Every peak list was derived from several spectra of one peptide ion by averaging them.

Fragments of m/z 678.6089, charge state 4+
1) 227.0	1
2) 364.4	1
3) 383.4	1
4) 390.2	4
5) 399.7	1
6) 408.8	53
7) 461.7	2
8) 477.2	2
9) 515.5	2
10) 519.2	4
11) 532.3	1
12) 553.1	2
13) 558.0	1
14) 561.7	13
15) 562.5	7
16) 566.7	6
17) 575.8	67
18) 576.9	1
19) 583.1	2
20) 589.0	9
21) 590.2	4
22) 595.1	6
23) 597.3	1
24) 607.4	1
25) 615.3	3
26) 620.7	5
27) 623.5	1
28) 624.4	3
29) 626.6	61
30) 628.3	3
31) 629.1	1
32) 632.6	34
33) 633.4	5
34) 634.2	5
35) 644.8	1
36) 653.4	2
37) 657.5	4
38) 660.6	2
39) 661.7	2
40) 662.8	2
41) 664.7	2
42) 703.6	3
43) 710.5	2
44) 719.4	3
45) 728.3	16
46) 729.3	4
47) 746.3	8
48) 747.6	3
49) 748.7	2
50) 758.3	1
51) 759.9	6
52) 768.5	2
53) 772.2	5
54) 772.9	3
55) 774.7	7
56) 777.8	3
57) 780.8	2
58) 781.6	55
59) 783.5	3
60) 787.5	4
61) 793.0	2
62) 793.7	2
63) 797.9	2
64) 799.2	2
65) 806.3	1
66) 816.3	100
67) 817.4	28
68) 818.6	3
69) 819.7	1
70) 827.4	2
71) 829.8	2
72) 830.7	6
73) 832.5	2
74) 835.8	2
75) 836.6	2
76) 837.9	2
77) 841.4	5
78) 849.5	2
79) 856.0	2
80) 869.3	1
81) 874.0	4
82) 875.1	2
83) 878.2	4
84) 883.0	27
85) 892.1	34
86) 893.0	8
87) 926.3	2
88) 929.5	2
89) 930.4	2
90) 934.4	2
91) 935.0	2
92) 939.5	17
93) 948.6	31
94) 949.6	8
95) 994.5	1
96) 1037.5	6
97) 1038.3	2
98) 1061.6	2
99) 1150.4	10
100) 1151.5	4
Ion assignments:
- y4, 390.2
- y8^2, 408.8
- b11^2, 575.8
- y7, 719.4
- b15^2, 759.9
- y15^2, 781.6
- y8, 816.3
- y8 isotope, 817.4
- b16^2, 841.4
- b17-H2O^2, 883.0
- b17^2, 892.1
- y9, 929.5
- b18-H2O^2, 939.5
- b18^2, 948.6
- b10, 1037.5
- b10 isotope, 1038.3
- b11, 1150.4
- b11 isotope, 1151.5
What it could be:
1. GEATAHLIEDIPTGIYTIPEISSVGK: 99%
PTMs: none
Molecular formula: C121H195N29O41
Backbone bonds with an ion: 8 of 25
Protein: Soluble pyridine nucleotide transhydrogenase (sthA, P27306)
Position in protein: 336-361
Order not shown by the fragments: G1-D10, P12-I15, E20-S22, S23-K26

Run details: In terms of species, the sample is from Escherichia coli. For these spectra the fragmentation method was CID. Fragments were measured at unit resolution, so match them within 0.5 m/z.